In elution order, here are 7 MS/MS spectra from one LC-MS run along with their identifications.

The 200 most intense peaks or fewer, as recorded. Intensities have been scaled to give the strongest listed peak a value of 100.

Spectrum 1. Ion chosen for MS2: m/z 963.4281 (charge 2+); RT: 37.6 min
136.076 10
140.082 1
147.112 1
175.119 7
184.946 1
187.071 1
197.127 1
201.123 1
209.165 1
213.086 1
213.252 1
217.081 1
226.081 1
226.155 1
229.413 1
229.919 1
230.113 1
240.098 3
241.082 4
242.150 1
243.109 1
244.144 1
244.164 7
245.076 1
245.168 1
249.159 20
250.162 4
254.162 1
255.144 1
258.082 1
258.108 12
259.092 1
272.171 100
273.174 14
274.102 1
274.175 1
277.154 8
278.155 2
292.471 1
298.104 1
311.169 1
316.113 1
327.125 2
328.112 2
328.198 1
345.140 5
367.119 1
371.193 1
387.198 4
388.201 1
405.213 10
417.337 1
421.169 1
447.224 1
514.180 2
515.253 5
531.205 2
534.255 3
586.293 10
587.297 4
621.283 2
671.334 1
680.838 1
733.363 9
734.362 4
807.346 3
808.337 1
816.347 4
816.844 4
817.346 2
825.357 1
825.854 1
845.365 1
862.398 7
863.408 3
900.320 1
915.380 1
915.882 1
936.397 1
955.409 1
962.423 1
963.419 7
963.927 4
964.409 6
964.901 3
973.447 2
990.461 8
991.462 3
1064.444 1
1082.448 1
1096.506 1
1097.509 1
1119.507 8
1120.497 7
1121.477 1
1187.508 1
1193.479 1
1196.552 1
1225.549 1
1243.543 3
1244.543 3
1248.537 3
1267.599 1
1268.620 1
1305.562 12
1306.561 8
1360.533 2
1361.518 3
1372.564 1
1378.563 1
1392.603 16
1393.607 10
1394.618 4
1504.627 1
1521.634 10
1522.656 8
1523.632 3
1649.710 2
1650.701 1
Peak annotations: 175.119 y1 +R, 272.171 y2 +P, 387.198 y3 +D, 515.253 y4 +Q, 586.293 y5 +A, 733.363 y6 +F, 862.398 y7 +E, 990.461 y8 +Q, 1119.507 y9 +E, 1248.537 y10 +E, 1305.562 y11 +G, 1392.603 y12 +S, 1521.634 y13 +E, 1649.710 y14 +Q, 825.357 y14 2+, 277.154 b2 +YI, 405.213 b3 +Q, 534.255 b4 +E, 621.283 b5 +S, 807.346 b7 +GE, 936.397 b8 +E, 1064.444 b9 +Q, 1193.479 b10 +E, 254.162 y2-H2O, 255.144 y2-NH3, 845.365 y7-NH3, 973.447 y8-NH3, 1504.627 y13-NH3, 816.347 y14-H2O 2+, 1522.656 b13-NH3, 249.159 a2, 187.071 int GE, 213.086 int DP, 217.081 int ES, 230.113 int QE-CO, 240.098 int QE-H2O, 241.082 int EE-H2O, 242.150 int IQ, 258.108 int QE, 259.092 int EE, 274.102 int ESG, 298.104 int GEE-H2O, 316.113 int GEE, 345.140 int QES, 371.193 int IQE, 136.076 Imm-Y, 250.162 a2 iso1, 273.174 y2 iso1, 274.175 y2 iso2, 278.155 b2 iso1, 388.201 y3 iso1, 587.297 y5 iso1, 734.362 y6 iso1, 816.844 y14-H2O 2+ iso1, 817.346 y14-H2O 2+ iso2, 825.854 y14 2+ iso1, 863.408 y7 iso1, 991.462 y8 iso1, 1306.561 y11 iso1, 1393.607 y12 iso1, 1394.618 y12 iso2, 1650.701 y14 iso1
Assignment: YIQESGEEQEFAQDPR
Match confidence: almost certain
Precursor error: -1.2 ppm
Cleavages seen: 14 of 15
Taxon: Homo sapiens

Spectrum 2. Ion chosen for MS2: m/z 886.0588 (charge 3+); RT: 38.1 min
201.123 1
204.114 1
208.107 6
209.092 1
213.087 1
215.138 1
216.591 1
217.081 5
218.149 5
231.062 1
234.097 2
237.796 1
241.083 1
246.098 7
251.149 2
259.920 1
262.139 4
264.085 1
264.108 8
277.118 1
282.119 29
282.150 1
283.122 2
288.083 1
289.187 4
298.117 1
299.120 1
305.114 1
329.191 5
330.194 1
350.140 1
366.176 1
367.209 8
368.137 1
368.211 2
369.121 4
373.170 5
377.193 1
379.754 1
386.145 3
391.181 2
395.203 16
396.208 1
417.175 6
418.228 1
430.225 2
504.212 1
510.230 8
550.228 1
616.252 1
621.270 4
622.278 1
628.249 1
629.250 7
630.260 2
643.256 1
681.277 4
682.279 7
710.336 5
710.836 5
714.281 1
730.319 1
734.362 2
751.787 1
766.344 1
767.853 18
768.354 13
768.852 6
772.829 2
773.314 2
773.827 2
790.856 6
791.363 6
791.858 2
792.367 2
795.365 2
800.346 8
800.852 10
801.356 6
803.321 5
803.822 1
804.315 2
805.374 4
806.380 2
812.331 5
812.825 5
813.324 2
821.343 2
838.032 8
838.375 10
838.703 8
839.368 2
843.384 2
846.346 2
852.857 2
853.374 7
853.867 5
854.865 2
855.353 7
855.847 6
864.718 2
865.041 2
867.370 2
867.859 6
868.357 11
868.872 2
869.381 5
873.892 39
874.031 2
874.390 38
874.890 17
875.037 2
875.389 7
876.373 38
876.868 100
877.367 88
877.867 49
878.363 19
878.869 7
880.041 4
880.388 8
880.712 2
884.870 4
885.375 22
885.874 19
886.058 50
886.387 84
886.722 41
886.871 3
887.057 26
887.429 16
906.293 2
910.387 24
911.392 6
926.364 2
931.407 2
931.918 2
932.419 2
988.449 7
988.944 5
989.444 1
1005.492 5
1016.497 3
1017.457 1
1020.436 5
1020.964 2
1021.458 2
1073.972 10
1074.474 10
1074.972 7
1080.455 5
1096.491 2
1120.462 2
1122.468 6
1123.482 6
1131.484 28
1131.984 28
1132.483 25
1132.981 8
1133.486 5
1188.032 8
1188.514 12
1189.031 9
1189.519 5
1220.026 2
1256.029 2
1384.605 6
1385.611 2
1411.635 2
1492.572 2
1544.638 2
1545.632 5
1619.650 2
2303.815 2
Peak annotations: 218.149 y2 +AK, 289.187 y3 +A, 418.228 y4 +E, 1005.492 y11, 710.336 y14 2+ +REE, 767.853 y15 2+ +D, 873.892 y17 2+ +PD, 931.407 y18 2+ +D, 1073.972 y21 2+ +GDL, 1131.484 y22 2+ +N[+0.9840], 1188.032 y23 2+ +L, 282.119 b3 +GSH, 395.203 b4 +L, 510.230 b5 +N[+0.9840], 682.279 b7 +GD, 795.365 b8 +L, 910.387 b9 +D, 1122.468 b11 +PD, 201.123 y2-NH3, 988.449 y11-NH3, 264.108 b3-H2O, 377.193 b4-H2O, 550.228 b6-NH3, 846.346 b16-NH3 2+, 367.209 a4, 880.388 precursor-NH3 3+, 886.058 precursor 3+, 288.083 int N[+0.9840]GD, 366.176 int HLN[+0.9840], 283.122 b3 iso1, 368.211 a4 iso1, 396.208 b4 iso1, 710.836 y14 2+ iso1, 768.354 y15 2+ iso1, 768.852 y15 2+ iso2, 874.390 y17 2+ iso1, 874.890 y17 2+ iso2, 875.389 y17 2+ iso3, 886.387 precursor 3+ iso1, 886.722 precursor 3+ iso2, 887.057 precursor 3+ iso3, 911.392 b9 iso1, 989.444 y11-NH3 iso1, 1074.474 y21 2+ iso1, 1074.972 y21 2+ iso2, 1131.984 y22 2+ iso1, 1132.483 y22 2+ iso2, 1132.981 y22 2+ iso3
Assignment: GSHLN[+0.9840]GDLDPDDREEGAASTAEEAAK
Match confidence: highly likely
Precursor error: +0.5 ppm
Cleavages seen: 12 of 25
Taxon: Homo sapiens

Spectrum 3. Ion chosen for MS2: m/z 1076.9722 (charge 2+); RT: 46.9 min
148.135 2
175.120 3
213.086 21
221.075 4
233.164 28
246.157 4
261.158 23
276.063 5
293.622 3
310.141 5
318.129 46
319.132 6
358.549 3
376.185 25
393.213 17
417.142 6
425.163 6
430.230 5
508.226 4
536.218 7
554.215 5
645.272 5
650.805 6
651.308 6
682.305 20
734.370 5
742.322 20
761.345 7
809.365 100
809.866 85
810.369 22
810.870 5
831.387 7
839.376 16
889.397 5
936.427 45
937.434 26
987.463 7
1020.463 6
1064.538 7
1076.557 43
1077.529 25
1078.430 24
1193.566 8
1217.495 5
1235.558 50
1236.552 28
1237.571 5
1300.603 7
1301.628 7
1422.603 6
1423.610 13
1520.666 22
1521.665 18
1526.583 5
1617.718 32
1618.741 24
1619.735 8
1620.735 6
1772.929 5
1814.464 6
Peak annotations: 221.075 y2 +DS, 318.129 y3 +P, 645.272 y6 +PTE, 742.322 y7 +P, 839.376 y8 +P, 936.427 y9 +P, 1193.566 y11 +EK, 1423.610 y13 +DD, 1520.666 y14 +P, 1617.718 y15 +P, 809.365 y15 2+, 261.158 b2 +FI, 376.185 b3 +D, 536.218 b4 +C[+57.0215], 1217.495 b10, 233.164 a2, 213.086 int PD, 276.063 int DC[+57.0215], 393.213 int PPPT, 425.163 int PPDD, 682.305 int PPDDEK, 319.132 y3 iso1, 809.866 y15 2+ iso1, 810.369 y15 2+ iso2, 810.870 y15 2+ iso3, 937.434 y9 iso1, 1521.665 y14 iso1
Assignment: FIDC[+57.0215]PPDDEKPPPPTEPDS
Match confidence: almost certain
Precursor error: -0.4 ppm
Cleavages seen: 12 of 18
Taxon: Homo sapiens

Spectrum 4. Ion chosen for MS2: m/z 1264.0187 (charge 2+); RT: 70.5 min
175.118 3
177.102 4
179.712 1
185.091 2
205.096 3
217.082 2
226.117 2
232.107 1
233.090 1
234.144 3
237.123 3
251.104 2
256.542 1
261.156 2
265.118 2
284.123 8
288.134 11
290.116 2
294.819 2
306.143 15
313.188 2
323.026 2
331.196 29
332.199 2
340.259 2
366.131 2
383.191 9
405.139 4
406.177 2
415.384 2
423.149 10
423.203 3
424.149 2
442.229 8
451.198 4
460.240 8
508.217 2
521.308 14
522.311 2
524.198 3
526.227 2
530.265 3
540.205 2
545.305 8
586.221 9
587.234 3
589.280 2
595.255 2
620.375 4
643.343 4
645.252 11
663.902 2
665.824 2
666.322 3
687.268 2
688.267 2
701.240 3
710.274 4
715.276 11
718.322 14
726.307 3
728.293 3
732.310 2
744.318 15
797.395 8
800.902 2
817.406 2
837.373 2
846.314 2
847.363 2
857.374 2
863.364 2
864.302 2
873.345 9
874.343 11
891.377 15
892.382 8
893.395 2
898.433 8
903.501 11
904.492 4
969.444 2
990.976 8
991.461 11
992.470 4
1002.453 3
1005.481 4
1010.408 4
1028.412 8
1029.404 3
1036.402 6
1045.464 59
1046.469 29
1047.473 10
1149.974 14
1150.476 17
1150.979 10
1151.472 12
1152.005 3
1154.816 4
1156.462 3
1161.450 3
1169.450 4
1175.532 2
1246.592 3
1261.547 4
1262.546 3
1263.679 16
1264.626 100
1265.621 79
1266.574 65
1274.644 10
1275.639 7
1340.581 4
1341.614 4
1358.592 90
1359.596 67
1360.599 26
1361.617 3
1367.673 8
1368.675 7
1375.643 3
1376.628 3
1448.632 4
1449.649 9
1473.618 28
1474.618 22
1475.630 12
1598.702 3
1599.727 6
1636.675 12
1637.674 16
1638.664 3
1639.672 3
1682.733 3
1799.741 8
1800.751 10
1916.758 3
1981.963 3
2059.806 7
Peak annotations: 234.144 y2 +SK, 331.196 y3 +P, 460.240 y4 +E, 589.280 y5 +E, 718.322 y6 +E, 847.363 y7 +E, 1045.464 y9 +PT, 1261.547 y11 +SE, 1358.592 y12 +P, 1473.618 y13 +D, 1636.675 y14 +Y, 1799.741 y15 +Y, 205.096 b2 +GF, 306.143 b3 +T, 526.227 b5 +YG, 313.188 y3-H2O, 442.229 y4-H2O, 1340.581 y12-H2O, 891.377 y15-H2O 2+, 288.134 b3-H2O, 451.198 b4-H2O, 508.217 b5-H2O, 595.255 b6-H2O, 710.274 b7-H2O, 873.345 b8-H2O, 1036.402 b9-H2O, 177.102 a2, 185.091 int PS, 217.082 int SE, 237.123 int TY-CO, 265.118 int TY, 366.131 int SDY, 423.149 int YGSD, 715.276 int PTEEEE, 332.199 y3 iso1, 424.149 int YGSD iso1, 1046.469 y9 iso1, 1047.473 y9 iso2, 1262.546 y11 iso1, 1359.596 y12 iso1, 1360.599 y12 iso2, 1474.618 y13 iso1, 1475.630 y13 iso2, 1637.674 y14 iso1, 1638.664 y14 iso2, 1639.672 y14 iso3, 1800.751 y15 iso1
Assignment: GFTYGSDYYDPSEPTEEEEPSK
Match confidence: almost certain
Precursor error: -0.2 ppm
Cleavages seen: 15 of 21
Taxon: Homo sapiens

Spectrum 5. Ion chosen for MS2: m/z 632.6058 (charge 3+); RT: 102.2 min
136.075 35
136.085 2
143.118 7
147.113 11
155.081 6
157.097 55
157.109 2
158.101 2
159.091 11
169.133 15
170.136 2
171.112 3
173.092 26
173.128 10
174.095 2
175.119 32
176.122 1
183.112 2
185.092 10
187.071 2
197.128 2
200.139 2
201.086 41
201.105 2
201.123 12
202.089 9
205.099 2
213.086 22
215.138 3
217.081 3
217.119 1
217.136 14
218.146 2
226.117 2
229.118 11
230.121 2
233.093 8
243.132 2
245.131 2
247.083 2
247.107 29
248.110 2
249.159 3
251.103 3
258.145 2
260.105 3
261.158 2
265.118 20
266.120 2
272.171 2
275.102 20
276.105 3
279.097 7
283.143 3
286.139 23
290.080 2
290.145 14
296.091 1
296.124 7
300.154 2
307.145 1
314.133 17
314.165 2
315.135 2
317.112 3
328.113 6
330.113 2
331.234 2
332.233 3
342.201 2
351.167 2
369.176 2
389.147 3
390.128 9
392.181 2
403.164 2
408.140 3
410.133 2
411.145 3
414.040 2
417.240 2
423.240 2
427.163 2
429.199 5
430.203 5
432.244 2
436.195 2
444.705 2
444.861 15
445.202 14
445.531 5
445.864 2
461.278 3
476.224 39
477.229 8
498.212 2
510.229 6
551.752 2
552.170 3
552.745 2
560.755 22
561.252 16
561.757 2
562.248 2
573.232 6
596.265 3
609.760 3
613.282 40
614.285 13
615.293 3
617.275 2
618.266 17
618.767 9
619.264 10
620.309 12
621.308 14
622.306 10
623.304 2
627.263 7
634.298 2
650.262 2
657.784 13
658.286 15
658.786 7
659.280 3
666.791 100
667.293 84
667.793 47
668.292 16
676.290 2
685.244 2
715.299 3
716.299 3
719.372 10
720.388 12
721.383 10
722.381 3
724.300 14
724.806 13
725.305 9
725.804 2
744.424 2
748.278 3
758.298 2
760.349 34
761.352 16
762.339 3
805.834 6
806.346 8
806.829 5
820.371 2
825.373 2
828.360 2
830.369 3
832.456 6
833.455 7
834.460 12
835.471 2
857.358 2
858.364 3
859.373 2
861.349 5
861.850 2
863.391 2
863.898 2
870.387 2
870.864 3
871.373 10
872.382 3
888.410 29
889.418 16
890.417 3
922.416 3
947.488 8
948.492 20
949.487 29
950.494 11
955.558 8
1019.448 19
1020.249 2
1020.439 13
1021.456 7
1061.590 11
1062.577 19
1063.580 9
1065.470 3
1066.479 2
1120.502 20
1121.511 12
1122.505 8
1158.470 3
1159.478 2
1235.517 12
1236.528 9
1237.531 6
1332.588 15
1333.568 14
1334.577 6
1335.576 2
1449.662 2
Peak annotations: 175.119 y1 +R, 290.145 y2 +D, 476.224 y3 +W, 613.282 y4 +H, 307.145 y4 2+, 760.349 y5 +F, 888.410 y6 +Q, 444.705 y6 2+, 1019.448 y7 +M, 510.229 y7 2+, 1120.502 y8 +T, 560.755 y8 2+, 1235.517 y9 +D, 618.266 y9 2+, 666.791 y10 2+ +P, 724.300 y11 2+ +D, 805.834 y12 2+ +Y, 157.097 b2 +GV, 286.139 b3 +E, 861.349 b14 2+, 157.109 y1-H2O, 436.195 y6-NH3 2+, 551.752 y8-H2O 2+, 657.784 y10-H2O 2+, 715.299 y11-H2O 2+, 758.298 b7-H2O, 258.145 a3, 185.092 int DP-CO, 201.123 int VE-CO, 205.099 int TM-CO, 213.086 int DP, 217.081 int DT, 229.118 int VE, 233.093 int TM, 251.103 int YD-CO, 260.105 int MQ, 279.097 int YD, 296.124 int PDT-H2O, 314.133 int PDT, 328.113 int DPD, 390.128 int EYD-H2O, 392.181 int VEY, 408.140 int EYD, 573.232 int PDTMQ, 136.075 Imm-Y, 159.091 Imm-W, 158.101 b2 iso1, 176.122 y1 iso1, 230.121 int VE iso1, 315.135 int PDT iso1, 477.229 y3 iso1, 561.252 y8 2+ iso1, 561.757 y8 2+ iso2, 614.285 y4 iso1, 615.293 y4 iso2, 618.767 y9 2+ iso1, 619.264 y9 2+ iso2, 658.286 y10-H2O 2+ iso1, 658.786 y10-H2O 2+ iso2, 667.293 y10 2+ iso1, 667.793 y10 2+ iso2, 668.292 y10 2+ iso3, 724.806 y11 2+ iso1, 725.305 y11 2+ iso2, 725.804 y11 2+ iso3, 761.352 y5 iso1, 861.850 b14 2+ iso1, 889.418 y6 iso1, 890.417 y6 iso2, 1121.511 y8 iso1, 1122.505 y8 iso2, 1236.528 y9 iso1, 1237.531 y9 iso2
Assignment: GVEYDPDTMQFHWDR
Match confidence: almost certain
Precursor error: +0.6 ppm
Cleavages seen: 13 of 14
Taxon: Homo sapiens

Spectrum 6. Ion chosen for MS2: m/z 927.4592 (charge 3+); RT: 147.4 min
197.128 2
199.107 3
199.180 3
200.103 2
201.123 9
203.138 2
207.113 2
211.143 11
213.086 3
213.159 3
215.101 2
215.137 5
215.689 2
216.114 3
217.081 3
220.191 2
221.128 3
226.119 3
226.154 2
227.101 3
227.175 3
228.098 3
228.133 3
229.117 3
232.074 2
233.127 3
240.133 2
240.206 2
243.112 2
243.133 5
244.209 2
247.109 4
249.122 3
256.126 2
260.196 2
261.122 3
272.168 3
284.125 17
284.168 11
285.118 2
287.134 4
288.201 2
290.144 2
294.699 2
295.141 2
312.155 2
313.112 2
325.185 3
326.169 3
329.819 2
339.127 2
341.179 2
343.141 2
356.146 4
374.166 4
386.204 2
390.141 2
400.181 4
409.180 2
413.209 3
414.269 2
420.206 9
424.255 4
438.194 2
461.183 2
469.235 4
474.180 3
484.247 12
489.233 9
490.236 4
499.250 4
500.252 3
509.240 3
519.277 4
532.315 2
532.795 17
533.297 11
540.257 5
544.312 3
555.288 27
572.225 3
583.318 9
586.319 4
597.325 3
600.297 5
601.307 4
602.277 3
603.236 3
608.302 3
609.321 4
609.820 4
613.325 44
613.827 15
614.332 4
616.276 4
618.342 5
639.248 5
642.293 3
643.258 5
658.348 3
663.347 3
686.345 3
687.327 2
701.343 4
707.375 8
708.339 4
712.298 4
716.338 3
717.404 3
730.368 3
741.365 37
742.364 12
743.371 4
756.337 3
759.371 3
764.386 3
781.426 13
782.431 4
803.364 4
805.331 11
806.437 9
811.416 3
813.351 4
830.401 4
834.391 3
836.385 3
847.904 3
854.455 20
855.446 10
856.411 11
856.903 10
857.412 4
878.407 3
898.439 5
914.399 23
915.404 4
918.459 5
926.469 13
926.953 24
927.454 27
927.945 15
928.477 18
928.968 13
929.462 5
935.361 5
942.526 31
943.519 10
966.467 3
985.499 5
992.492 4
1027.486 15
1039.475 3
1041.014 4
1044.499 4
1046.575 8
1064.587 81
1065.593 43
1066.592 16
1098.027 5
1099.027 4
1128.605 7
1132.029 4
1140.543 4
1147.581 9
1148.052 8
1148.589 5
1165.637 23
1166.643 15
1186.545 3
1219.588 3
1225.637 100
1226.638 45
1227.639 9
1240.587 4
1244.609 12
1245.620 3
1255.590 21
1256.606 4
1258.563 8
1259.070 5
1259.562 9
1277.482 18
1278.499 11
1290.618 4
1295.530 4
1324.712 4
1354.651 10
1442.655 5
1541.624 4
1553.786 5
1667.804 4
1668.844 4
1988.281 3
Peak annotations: 284.168 y2 +HK, 413.209 y3 +E, 207.113 y3 2+, 484.247 y4 +A, 555.288 y5 +A, 741.365 y6 +W, 854.455 y7 +I, 1064.587 y9 +PI, 532.795 y9 2+, 1165.637 y10 +T, 583.318 y10 2+, 1667.804 y15, 898.439 y16 2+ +Q, 1098.027 y20 2+, 1147.581 y21 2+ +V, 1290.618 y24 2+ +TGQ, 201.123 b2 +LS, 586.319 b6, 701.343 b7 +D, 985.499 b10 +VNA, 1046.575 y9-H2O, 341.179 b4-H2O, 469.235 b5-H2O, 927.454 precursor 3+, 287.134 int TGQ, 374.166 int STGQ, 386.204 int TGQV, 400.181 int GQVD, 409.180 int AAEH, 533.297 y9 2+ iso1, 742.364 y6 iso1, 743.371 y6 iso2, 1065.593 y9 iso1, 1066.592 y9 iso2, 1166.643 y10 iso1
Assignment: LSTGQVDVNAQDSGGWTPIIWAAEHK
Match confidence: almost certain
Precursor error: -0.3 ppm
Cleavages seen: 14 of 25
Taxon: Homo sapiens

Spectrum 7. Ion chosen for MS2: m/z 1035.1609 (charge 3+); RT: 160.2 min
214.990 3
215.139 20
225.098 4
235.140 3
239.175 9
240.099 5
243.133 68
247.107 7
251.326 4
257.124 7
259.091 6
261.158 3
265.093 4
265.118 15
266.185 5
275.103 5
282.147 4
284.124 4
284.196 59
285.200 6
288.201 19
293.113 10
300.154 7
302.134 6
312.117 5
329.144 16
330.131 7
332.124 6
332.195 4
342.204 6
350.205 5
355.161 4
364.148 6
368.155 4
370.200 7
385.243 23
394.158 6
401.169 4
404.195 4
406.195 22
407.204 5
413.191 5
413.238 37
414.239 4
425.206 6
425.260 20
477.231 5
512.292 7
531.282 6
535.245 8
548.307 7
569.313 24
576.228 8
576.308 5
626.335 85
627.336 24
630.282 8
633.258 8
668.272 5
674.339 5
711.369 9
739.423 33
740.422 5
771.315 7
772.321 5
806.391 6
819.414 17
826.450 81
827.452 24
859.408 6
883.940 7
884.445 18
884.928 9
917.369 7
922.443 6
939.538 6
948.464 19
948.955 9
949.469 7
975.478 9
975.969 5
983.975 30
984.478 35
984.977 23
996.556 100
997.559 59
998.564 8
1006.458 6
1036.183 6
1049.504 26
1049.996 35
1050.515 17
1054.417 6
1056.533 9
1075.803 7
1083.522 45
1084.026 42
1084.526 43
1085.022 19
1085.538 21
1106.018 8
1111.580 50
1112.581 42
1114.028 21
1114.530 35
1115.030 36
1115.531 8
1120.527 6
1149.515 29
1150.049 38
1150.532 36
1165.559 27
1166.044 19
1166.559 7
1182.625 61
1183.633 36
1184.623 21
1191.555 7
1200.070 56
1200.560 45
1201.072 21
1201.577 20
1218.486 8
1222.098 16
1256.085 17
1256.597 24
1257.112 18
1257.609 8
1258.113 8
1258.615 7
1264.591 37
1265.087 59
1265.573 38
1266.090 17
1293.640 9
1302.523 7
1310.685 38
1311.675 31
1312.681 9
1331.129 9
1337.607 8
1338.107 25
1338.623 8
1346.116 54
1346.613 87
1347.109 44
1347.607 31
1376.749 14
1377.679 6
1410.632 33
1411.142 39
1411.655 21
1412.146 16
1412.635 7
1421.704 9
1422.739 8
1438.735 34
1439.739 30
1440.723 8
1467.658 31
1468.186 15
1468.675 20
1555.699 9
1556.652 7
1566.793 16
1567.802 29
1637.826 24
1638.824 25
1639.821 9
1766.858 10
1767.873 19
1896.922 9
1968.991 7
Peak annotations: 288.201 y2 +LR, 425.260 y3 +H, 512.292 y4 +S, 569.313 y5 +G, 626.335 y6 +G, 739.423 y7 +L, 826.450 y8 +S, 939.538 y9 +L, 996.556 y10 +G, 1111.580 y11 +D, 1182.625 y12 +A, 1310.685 y13 +Q, 1438.735 y14 +Q, 1566.793 y15 +Q, 1637.826 y16 +A, 819.414 y16 2+, 1766.858 y17 +E, 883.940 y17 2+, 948.464 y18 2+ +E, 983.975 y19 2+ +A, 1049.504 y20 2+ +M, 1114.028 y21 2+ +E, 1200.070 y23 2+ +TA, 1264.591 y24 2+ +E, 1346.116 y25 2+ +Y, 1410.632 y26 2+ +E, 284.196 b3 +AVL, 413.238 b4 +E, 576.308 b5 +Y, 806.391 b7 +ET, 1006.458 b9 +AE, 1337.607 b12 +MAE, 1293.640 y13-NH3, 1421.704 y14-NH3, 711.369 y14-NH3 2+, 975.478 y19-NH3 2+, 1191.555 y23-NH3 2+, 1256.085 y24-NH3 2+, 266.185 b3-H2O, 859.408 b8-H2O, 385.243 a4, 548.307 a5, 215.139 int LE-CO, 225.098 int SH, 243.133 int LE, 257.124 int QQ, 259.091 int EE, 265.118 int EY-CO, 275.103 int EY-H2O, 284.124 int ETA-H2O, 293.113 int EY, 302.134 int ETA, 312.117 int AEE-H2O, 329.144 int EAQ, 330.131 int AEE, 332.124 int AEM, 342.204 int VLE, 394.158 int YET, 406.195 int LEY, 285.200 b3 iso1, 414.239 b4 iso1, 627.336 y6 iso1, 740.422 y7 iso1, 827.452 y8 iso1, 984.478 y19 2+ iso1, 984.977 y19 2+ iso2, 997.559 y10 iso1, 998.564 y10 iso2, 1112.581 y11 iso1, 1114.530 y21 2+ iso1, 1115.030 y21 2+ iso2, 1115.531 y21 2+ iso3, 1183.633 y12 iso1, 1256.597 y24-NH3 2+ iso1, 1265.087 y24 2+ iso1, 1346.613 y25 2+ iso1, 1347.109 y25 2+ iso2, 1347.607 y25 2+ iso3, 1411.142 y26 2+ iso1, 1411.655 y26 2+ iso2, 1412.146 y26 2+ iso3, 1439.739 y14 iso1, 1567.802 y15 iso1, 1638.824 y16 iso1, 1639.821 y16 iso2, 1767.873 y17 iso1
Assignment: AVLEYETAEMAEEAQQQADGLSLGGSHLR
Match confidence: almost certain
Precursor error: +1.4 ppm
Cleavages seen: 25 of 28
Taxon: Homo sapiens

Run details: Organism: Homo sapiens. Sample conditions: strain: K562; treatment: none (nuclear proteome); extract: nuclear extract, FASP digest; method: label-free, SAX fractionation; fraction: SAX pH 3. The method of fragmentation was HCD.